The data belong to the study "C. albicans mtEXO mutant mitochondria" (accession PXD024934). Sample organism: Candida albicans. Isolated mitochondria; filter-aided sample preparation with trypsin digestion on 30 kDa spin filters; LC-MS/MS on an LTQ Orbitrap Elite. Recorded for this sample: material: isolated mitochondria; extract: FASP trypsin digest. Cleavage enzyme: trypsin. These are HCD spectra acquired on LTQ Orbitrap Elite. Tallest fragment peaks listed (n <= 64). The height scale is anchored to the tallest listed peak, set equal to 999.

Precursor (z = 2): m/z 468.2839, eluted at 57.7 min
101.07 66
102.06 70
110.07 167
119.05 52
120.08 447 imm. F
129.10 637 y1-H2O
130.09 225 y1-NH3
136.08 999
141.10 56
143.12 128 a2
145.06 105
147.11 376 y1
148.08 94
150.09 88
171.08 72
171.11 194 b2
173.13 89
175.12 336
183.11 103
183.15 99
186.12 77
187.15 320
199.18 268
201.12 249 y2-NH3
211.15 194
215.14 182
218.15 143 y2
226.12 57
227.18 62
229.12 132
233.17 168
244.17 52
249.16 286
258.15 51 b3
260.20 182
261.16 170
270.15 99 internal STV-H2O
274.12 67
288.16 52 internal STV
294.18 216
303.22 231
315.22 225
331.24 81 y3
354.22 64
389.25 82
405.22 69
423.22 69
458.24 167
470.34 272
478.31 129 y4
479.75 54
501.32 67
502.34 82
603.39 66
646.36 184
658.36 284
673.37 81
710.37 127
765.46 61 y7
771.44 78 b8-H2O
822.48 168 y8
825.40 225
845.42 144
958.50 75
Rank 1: LGSTVFIAK
Est. probability: 0.99
Calculated mass: 934.5488 Da
Cleavages seen: 7 of 8
From protein: Triglyceride lipase (CAALFM_C103430WA, Q5AI09)
Protein positions: 95-103
Species: Candida albicans
Precursor neutral mass: 934.553 Da
Order not fixed by the main ion series: T4-V5